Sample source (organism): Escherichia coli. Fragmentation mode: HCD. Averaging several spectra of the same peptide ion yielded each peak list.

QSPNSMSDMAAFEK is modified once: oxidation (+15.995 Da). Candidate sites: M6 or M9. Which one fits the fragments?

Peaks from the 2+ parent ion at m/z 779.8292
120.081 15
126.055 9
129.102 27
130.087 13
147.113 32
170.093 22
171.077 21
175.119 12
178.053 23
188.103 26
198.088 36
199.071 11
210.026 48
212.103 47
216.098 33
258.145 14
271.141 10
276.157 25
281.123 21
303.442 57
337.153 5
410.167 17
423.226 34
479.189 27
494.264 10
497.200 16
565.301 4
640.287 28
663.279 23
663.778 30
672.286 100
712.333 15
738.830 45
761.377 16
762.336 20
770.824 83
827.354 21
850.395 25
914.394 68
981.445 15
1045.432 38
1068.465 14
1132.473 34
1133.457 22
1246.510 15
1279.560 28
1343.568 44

The modification is located at M9, i.e. QSPNSMSDM(ox)AAFEK. The evidence from y6 at 712.333, y7 at 827.354 and y8 at 914.394 fits M9 and not M6.

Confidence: 99%
Peak identities: 120.081 imm F; 129.102 y1-H2O; 130.087 y1-NH3; 147.113 y1; 188.103 a2; 198.088 b2-H2O; 199.071 b2-NH3; 212.103 internal PN; 216.098 b2; 258.145 y2-H2O; 276.157 y2; 410.167 b4-NH3; 423.226 y3; 494.264 y4; 497.200 b5-NH3; 565.301 y5; 640.287 y12-CH4SO^2; 663.279 y12-H2O^2; 663.778 y12-NH3^2; 672.286 y12^2; 712.333 y6; 770.824 parent-H2O^2; 827.354 y7; 850.395 y8-CH4SO; 914.394 y8; 981.445 y9-CH4SO; 1045.432 y9; 1068.465 y10-CH4SO; 1132.473 y10; 1246.510 y11; 1279.560 y12-CH4SO; 1343.568 y12